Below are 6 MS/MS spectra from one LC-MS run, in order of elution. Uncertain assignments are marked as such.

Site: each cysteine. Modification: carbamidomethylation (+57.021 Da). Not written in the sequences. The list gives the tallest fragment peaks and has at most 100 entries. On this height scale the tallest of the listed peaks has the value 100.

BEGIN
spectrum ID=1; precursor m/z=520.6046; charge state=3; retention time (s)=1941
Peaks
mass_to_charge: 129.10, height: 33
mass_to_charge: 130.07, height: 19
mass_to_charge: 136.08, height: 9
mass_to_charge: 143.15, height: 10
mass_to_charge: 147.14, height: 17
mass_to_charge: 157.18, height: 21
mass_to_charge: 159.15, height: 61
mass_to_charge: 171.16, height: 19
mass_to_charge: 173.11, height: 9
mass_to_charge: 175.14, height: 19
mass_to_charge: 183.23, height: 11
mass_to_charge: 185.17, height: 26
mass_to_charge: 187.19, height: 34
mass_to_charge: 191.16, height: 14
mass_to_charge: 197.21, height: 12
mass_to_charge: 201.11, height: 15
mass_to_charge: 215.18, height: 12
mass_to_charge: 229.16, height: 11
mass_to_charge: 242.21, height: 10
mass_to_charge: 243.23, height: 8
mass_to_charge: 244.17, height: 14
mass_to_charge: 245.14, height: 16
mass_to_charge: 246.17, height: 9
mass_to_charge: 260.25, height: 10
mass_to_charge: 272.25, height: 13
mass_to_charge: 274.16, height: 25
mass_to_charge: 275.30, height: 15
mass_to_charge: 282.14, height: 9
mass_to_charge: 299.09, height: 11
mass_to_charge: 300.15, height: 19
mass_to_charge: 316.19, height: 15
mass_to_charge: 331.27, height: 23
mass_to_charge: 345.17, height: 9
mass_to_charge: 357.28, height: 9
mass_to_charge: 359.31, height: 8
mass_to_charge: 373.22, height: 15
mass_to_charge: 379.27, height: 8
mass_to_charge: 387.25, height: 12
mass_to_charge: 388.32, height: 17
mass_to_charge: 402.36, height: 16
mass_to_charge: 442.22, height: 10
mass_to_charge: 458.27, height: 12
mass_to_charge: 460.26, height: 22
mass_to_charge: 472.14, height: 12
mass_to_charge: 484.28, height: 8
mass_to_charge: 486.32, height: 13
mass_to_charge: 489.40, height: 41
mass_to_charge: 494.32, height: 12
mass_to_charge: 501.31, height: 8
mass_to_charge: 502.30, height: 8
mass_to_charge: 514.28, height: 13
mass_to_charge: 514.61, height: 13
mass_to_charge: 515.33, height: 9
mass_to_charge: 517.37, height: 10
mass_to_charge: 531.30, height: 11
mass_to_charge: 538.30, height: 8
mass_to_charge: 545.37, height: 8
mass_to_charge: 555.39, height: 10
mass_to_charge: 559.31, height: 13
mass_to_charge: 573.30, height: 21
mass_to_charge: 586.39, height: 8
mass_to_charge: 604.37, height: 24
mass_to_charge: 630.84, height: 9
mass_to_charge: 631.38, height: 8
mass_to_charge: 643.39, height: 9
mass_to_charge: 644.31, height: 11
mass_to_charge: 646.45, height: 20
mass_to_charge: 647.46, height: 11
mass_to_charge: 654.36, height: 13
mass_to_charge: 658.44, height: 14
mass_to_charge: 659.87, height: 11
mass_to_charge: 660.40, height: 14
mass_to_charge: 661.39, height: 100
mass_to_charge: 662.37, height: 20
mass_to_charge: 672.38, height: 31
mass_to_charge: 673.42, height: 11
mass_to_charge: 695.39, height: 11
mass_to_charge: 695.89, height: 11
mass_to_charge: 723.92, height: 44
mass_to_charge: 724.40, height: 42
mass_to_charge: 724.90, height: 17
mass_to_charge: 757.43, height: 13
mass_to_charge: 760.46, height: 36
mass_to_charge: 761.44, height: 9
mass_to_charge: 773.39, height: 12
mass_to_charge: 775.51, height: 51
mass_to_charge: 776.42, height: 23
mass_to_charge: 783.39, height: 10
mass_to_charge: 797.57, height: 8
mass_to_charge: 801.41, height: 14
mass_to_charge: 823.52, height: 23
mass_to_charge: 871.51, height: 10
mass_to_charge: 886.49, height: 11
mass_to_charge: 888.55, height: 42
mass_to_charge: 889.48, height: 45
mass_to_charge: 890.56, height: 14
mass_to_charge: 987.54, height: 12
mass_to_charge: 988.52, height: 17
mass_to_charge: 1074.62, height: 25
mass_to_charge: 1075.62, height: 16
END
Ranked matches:
#1 CRVNSAAFPAPIEK (0.50)
#2 SAENPDDVLTEKIK via the M+1 peak (0.05)
Another sequence also explains some of the peaks.
What each peak is for the first candidate: 129.10 = y1-H2O, 147.14 = y1, 159.15 = b2++, 299.09 = b2-H2O, 486.32 = y4, 502.30 = b9++ or a4, 586.39 = b11++, 654.36 = y6, 801.41 = y7, 1074.62 = b10, 1075.62 = b10 13C

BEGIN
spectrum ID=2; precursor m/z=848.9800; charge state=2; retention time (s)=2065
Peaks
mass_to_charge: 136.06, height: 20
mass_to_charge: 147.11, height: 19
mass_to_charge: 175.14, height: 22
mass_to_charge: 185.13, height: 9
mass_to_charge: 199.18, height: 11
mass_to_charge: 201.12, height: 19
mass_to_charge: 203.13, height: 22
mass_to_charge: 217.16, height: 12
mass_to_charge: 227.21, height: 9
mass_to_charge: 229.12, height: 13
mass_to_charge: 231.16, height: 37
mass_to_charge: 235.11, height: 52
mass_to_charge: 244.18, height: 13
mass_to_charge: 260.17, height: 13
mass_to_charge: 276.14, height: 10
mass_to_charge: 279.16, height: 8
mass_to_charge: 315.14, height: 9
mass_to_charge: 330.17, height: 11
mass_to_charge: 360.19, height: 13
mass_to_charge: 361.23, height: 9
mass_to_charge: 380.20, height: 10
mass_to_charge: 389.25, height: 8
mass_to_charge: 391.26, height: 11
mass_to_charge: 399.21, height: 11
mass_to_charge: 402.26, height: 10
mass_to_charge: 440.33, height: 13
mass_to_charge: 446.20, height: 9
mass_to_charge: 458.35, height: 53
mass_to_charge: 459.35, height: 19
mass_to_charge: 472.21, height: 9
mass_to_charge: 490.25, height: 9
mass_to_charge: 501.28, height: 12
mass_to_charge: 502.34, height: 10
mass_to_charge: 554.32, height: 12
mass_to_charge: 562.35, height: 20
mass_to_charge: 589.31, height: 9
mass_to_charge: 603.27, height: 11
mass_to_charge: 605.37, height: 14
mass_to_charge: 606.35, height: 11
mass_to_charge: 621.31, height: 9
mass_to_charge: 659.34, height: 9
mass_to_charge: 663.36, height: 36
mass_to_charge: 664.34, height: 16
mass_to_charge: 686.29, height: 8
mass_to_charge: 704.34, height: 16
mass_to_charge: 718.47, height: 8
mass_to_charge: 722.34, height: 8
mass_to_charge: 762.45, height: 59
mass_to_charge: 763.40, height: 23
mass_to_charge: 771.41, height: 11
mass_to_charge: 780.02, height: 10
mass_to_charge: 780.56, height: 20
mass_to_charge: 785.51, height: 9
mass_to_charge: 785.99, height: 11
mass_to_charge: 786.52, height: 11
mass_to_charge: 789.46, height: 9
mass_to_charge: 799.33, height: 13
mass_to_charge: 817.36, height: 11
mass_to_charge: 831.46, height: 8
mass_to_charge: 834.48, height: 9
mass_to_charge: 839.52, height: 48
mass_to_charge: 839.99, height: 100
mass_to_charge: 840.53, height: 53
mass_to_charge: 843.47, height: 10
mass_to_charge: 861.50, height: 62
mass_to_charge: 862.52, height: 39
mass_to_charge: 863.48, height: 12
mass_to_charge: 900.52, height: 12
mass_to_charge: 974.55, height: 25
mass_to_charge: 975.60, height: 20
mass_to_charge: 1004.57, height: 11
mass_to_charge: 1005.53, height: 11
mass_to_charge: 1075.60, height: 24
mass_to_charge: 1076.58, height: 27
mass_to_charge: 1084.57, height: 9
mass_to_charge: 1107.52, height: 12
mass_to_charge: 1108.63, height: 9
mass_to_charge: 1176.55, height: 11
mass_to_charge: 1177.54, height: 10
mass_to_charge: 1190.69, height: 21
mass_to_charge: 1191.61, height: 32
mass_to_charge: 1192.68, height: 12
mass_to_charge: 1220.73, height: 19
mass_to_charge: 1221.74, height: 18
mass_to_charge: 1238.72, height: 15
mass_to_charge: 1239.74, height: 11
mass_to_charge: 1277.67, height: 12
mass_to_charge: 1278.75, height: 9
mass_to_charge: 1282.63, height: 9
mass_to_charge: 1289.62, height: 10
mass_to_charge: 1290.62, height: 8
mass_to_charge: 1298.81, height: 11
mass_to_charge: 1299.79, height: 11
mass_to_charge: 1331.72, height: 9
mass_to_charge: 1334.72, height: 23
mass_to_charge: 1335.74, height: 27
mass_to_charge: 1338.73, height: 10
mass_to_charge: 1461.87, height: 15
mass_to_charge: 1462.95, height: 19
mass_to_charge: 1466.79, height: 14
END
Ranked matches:
#1 HPYTQGLLQSIPTLK via the M+1 peak (0.85)
Elemental formula: C78H126N20O22; Matched intensity: 24%; Residues whose order the peaks leave open: T4-L8, Q9-I11
What each peak is: 136.06 = imm Y, 147.11 = y1, 217.16 = b2-H2O, 235.11 = b2, 260.17 = y2, 380.20 = b3-H2O, 440.33 = y4-H2O, 458.35 = y4, 459.35 = y4 13C, 780.02 = y14++, 786.52 = y7, 839.52 = precursor-H2O++, 1107.52 = b10-H2O, 1108.63 = b10-H2O 13C, 1220.73 = b11-H2O, 1238.72 = b11, 1239.74 = b11 13C, 1298.81 = y12, 1299.79 = y12 13C, 1335.74 = b12, 1461.87 = y13

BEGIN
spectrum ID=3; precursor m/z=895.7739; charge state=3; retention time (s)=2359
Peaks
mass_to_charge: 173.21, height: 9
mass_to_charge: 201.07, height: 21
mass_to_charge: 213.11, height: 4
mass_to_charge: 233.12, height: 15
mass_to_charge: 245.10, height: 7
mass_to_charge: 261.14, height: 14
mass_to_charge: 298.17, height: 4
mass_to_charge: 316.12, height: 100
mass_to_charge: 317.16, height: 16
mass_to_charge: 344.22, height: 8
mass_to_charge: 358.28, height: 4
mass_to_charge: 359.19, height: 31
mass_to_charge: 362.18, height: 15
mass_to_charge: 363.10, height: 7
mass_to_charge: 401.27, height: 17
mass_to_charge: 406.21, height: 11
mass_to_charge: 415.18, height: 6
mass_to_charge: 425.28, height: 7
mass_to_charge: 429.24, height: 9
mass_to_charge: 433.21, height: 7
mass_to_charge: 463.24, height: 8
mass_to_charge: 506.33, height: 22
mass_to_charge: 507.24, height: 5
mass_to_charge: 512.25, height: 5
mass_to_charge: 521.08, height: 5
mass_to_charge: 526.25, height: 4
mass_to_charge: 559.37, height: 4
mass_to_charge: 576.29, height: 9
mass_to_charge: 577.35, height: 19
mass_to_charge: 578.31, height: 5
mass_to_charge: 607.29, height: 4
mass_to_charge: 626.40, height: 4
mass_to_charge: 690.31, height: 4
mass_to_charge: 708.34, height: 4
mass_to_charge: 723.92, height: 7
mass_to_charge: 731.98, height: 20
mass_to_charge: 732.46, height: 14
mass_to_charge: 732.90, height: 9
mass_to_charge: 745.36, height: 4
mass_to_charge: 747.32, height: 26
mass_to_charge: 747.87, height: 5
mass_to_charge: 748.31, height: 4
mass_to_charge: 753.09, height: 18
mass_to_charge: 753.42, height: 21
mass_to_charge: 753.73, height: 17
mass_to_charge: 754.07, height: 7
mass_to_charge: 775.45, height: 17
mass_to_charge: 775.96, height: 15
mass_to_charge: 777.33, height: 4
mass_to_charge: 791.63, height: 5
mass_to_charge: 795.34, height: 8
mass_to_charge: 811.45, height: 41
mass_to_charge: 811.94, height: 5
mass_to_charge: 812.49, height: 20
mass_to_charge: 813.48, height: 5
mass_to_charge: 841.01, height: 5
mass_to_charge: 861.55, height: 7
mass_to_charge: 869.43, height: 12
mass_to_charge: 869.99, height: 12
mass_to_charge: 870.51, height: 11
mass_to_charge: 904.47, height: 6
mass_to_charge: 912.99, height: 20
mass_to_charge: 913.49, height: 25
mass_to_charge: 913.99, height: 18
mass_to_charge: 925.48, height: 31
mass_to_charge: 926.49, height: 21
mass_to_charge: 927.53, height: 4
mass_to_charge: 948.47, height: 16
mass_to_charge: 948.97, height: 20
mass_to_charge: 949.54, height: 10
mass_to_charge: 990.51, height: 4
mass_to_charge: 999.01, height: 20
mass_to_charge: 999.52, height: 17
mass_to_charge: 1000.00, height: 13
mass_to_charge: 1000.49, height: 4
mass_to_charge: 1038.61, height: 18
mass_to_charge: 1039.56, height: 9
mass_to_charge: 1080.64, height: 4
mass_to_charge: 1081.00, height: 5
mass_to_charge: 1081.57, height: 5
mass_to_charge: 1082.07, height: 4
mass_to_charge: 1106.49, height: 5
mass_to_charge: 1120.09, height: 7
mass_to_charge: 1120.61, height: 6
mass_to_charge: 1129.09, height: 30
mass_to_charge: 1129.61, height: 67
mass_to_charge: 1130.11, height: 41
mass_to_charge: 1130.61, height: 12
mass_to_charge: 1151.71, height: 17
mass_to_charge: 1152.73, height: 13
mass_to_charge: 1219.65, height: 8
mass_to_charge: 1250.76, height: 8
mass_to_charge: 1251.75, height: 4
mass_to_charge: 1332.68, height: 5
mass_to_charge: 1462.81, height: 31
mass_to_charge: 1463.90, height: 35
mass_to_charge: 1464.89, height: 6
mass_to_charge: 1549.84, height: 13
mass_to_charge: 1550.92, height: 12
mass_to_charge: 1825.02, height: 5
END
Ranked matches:
#1 AEDLPYTASGMSPDVLINPHAFPSR (0.99)
Elemental formula: C119H181N31O38S; Matched intensity: 54%; Residues whose order the peaks leave open: A1-E2, P13-D14, P19-H20, P23-R25
What each peak is: 173.21 = a2, 201.07 = b2, 298.17 = b3-H2O, 316.12 = b3, 359.19 = y3, 401.27 = a4, 406.21 = y7++, 429.24 = b4, 463.24 = y8++, 506.33 = y4, 507.24 = y4 13C, 526.25 = b5, 559.37 = y5-H2O, 576.29 = y10++, 577.35 = y5, 578.31 = y5 13C, 731.98 = y13++, 753.42 = y21+++, 775.45 = y14++, 811.45 = y7, 841.01 = y15++, 861.55 = b8, 869.43 = y16++, 912.99 = y17++, 925.48 = y8, 926.49 = y8 13C, 948.97 = y18++, 999.01 = y19++, 1038.61 = y9, 1039.56 = y9 13C, 1080.64 = y20++, 1081.57 = b21-H2O++, 1120.09 = y21-H2O++, 1129.09 = y21++, 1151.71 = y10, 1152.73 = y10 13C, 1250.76 = y11, 1251.75 = y11 13C, 1462.81 = y13, 1463.90 = y13 13C, 1549.84 = y14, 1550.92 = y14 13C, 1825.02 = y17

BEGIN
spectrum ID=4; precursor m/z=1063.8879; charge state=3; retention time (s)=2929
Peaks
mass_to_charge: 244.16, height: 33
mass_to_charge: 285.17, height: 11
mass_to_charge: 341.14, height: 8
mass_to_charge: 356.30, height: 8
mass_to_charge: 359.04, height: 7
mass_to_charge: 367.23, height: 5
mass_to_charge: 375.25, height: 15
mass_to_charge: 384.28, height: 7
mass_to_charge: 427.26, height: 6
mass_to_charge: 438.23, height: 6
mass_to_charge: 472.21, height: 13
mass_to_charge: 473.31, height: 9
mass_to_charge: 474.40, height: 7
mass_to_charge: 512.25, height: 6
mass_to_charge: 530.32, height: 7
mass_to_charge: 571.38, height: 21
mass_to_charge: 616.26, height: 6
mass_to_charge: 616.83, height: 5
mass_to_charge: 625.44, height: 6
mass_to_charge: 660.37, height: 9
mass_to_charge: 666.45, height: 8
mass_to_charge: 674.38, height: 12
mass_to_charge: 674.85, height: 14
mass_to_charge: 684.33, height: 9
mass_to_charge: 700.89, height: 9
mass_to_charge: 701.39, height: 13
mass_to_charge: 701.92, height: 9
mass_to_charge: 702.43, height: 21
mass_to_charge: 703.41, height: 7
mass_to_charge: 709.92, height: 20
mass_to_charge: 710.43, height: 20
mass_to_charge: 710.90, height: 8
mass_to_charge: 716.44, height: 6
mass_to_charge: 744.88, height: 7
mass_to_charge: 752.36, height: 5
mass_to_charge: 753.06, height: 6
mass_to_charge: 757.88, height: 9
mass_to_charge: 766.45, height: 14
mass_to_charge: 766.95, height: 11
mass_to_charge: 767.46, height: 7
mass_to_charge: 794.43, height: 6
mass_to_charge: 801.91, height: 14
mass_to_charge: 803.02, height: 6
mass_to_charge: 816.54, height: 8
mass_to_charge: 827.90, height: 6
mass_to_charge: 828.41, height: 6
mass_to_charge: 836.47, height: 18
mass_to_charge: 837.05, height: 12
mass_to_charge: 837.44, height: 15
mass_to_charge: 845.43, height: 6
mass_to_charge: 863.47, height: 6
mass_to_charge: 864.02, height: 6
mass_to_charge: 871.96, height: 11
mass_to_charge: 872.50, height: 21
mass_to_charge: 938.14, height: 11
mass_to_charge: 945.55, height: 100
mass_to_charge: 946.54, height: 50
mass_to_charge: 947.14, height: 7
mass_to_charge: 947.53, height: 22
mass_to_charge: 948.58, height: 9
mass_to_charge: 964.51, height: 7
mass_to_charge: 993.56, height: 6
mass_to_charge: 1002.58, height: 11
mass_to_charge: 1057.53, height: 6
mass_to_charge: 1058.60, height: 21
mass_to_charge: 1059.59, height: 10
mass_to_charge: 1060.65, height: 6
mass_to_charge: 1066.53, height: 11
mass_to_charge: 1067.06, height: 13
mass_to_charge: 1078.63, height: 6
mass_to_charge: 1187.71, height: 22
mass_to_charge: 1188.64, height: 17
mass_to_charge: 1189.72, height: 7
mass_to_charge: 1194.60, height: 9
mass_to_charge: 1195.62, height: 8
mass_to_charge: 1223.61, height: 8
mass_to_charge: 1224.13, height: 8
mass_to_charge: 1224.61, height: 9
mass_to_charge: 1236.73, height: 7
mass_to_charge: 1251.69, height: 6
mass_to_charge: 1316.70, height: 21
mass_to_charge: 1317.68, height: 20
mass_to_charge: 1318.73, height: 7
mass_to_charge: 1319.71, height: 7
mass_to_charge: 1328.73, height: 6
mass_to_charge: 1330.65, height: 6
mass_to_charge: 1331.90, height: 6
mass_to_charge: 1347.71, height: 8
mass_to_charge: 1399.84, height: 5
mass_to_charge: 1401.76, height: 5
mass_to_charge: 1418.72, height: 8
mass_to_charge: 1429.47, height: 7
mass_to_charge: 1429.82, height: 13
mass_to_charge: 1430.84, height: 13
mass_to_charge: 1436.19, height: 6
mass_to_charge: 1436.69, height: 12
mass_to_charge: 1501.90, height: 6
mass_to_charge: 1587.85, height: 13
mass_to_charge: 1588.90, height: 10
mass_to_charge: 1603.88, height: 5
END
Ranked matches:
#1 QGVVAASAGNHAQGVALASALEEIPCTIVMPK (0.99)
Elemental formula: C137H229N39O44S2; Matched intensity: 51%; Residues whose order the peaks leave open: Q1-V3, A5-A8, G9-V15, P25-C26, T27-V29, P31-K32
What each peak is: 244.16 = y2, 285.17 = b3, 356.30 = a4, 367.23 = b4-NH3, 375.25 = y3, 384.28 = b4, 438.23 = b5-NH3, 666.45 = b8-H2O, 674.38 = b15++, 684.33 = b8, 700.89 = b16-H2O++, 709.92 = b16++, 766.45 = b17++, 794.43 = y14++, 801.91 = b18++, 836.47 = b19-H2O++ or y24+++, 845.43 = b19++, 871.96 = b20-H2O++, 945.55 = y8, 946.54 = y8 13C, 964.51 = a11, 1058.60 = y9, 1059.59 = y9 13C, 1066.53 = b23++, 1187.71 = y10, 1188.64 = y10 13C, 1251.69 = b26++, 1316.70 = y11, 1317.68 = y11 13C, 1319.71 = a15, 1330.65 = b15-NH3, 1347.71 = b15, 1401.76 = b16-NH3, 1418.72 = b16, 1429.82 = y12, 1430.84 = y12 13C, 1587.85 = y14, 1588.90 = y14 13C

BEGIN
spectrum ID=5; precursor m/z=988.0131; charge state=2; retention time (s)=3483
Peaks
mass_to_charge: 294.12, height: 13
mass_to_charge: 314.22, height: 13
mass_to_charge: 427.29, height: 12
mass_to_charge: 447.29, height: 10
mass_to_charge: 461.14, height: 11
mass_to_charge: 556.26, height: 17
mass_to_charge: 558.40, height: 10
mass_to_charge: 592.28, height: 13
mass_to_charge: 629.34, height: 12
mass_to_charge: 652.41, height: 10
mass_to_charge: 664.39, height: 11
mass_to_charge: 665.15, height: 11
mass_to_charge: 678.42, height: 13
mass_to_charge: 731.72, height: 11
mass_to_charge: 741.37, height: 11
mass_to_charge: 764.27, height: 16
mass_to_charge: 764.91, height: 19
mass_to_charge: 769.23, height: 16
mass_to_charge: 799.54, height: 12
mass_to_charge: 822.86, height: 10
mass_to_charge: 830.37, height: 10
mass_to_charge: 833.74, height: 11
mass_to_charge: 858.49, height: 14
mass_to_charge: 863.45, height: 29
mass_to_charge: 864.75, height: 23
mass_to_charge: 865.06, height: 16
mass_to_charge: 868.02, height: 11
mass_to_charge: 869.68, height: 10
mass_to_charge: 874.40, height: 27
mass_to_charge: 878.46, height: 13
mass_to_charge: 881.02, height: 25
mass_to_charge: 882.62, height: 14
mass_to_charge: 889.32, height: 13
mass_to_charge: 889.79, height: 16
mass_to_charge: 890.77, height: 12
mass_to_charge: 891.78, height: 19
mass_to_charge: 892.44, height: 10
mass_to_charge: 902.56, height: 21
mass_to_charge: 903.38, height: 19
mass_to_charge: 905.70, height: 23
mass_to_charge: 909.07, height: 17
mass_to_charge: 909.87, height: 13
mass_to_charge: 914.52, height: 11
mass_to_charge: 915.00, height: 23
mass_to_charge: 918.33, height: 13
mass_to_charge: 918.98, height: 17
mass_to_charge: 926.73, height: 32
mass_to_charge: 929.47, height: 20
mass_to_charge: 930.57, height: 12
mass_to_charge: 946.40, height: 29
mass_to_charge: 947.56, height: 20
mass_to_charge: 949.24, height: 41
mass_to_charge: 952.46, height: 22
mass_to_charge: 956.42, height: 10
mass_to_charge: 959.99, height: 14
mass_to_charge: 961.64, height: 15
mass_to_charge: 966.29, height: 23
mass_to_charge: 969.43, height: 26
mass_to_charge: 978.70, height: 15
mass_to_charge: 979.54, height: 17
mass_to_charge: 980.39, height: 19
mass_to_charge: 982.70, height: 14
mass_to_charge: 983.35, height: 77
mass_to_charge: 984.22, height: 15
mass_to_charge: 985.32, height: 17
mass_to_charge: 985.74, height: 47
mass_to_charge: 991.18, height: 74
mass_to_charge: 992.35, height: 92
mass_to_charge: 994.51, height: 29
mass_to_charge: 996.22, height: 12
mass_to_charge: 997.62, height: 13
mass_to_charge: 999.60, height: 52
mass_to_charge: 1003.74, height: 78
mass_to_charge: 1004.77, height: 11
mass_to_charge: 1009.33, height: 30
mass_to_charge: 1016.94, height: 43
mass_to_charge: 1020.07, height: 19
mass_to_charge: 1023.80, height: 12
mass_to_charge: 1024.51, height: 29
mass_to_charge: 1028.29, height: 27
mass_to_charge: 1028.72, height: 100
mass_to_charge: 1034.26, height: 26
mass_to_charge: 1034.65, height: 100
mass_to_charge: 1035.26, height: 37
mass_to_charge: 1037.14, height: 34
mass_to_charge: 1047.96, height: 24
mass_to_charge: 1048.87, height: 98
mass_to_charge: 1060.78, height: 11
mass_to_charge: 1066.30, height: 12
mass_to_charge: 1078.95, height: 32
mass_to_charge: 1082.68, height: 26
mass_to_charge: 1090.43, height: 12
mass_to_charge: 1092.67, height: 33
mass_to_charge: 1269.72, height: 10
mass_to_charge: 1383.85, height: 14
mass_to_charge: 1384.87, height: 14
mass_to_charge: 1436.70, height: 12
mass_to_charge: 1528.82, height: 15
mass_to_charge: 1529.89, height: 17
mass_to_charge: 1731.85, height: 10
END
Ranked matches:
#1 EDM[Oxidation]SLEDAAALAIAAINLK (0.45)
What each peak is: 461.14 = b4-H2O, 558.40 = y5, 592.28 = b5, 629.34 = y6, 889.32 = b8-H2O, 926.73 = y9, 997.62 = y10, 1383.85 = y14, 1384.87 = y14 13C

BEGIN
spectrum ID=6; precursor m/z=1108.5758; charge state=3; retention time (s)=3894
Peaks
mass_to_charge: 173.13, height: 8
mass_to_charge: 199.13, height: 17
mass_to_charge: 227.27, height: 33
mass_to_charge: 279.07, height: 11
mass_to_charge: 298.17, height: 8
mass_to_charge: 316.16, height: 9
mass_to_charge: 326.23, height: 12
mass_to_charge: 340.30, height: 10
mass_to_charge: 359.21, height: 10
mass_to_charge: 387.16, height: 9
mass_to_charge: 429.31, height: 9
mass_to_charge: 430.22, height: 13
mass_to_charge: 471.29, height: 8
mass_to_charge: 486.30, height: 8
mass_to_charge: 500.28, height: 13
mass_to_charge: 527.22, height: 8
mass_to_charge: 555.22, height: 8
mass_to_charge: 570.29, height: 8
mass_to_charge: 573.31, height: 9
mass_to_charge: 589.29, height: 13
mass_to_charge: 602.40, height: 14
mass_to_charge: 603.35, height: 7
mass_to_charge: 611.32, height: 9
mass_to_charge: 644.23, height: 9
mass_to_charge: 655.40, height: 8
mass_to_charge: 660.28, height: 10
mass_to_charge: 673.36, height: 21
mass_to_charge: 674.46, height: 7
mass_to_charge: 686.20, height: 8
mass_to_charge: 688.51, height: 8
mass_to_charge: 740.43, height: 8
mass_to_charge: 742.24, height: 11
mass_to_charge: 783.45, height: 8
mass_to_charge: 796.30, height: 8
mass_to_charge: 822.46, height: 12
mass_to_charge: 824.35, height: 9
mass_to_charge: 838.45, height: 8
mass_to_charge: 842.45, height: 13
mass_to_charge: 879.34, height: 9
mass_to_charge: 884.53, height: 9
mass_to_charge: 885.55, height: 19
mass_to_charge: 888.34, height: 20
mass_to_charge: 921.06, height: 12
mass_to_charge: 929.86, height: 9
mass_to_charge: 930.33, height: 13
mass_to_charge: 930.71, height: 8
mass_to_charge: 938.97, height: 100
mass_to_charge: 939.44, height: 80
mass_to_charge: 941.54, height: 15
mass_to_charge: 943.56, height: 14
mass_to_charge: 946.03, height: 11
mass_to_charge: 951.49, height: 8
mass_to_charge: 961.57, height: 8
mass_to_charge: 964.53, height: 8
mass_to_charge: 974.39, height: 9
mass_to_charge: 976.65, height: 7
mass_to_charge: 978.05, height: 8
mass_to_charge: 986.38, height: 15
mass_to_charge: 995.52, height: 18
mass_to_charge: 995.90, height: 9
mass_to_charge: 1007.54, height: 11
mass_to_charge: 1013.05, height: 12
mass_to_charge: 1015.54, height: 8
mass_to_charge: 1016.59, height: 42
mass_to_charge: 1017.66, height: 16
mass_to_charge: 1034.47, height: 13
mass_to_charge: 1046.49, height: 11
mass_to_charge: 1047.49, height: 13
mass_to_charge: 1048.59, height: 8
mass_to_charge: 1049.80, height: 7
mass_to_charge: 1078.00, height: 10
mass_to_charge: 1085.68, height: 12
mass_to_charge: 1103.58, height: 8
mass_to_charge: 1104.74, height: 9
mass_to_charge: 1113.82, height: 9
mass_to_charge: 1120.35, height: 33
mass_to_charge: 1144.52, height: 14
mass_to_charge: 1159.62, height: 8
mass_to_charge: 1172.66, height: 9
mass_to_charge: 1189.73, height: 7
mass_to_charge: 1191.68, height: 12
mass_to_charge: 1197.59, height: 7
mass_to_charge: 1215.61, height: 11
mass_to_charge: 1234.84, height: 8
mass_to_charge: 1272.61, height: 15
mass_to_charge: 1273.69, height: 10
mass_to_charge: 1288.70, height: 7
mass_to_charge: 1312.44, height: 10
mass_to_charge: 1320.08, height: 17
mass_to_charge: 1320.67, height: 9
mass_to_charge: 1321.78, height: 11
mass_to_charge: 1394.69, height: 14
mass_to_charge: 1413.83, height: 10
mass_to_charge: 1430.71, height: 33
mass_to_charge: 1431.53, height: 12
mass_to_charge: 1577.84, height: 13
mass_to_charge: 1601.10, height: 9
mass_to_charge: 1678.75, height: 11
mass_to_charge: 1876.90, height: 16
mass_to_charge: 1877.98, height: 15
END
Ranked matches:
#1 DALSSDVATVIDIPIDPEEDVLPFVAPGTSLK (0.30)
#2 LEAAVAEAEQQGEAALNDARSKLAGLEEALQK (0.15)
Another sequence also explains some of the peaks.
What each peak is for the first candidate: 359.21 = a4, 387.16 = b4, 430.22 = y4-H2O, 589.29 = b6, 602.40 = y6, 603.35 = y6 13C, 655.40 = y7-H2O, 673.36 = y7, 674.46 = y7 13C, 688.51 = b7, 842.45 = b9-H2O, 941.54 = b10-H2O, 1016.59 = y10, 1017.66 = y10 13C, 1159.62 = a12

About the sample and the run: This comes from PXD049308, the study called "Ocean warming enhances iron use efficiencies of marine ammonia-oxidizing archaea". Organism(s): Nitrosopumilus maritimus SCM1. The peptides result from digestion with trypsin. Tandem mass spectra were obtained on Orbitrap Fusion. Fragment tolerance: 0.5 m/z.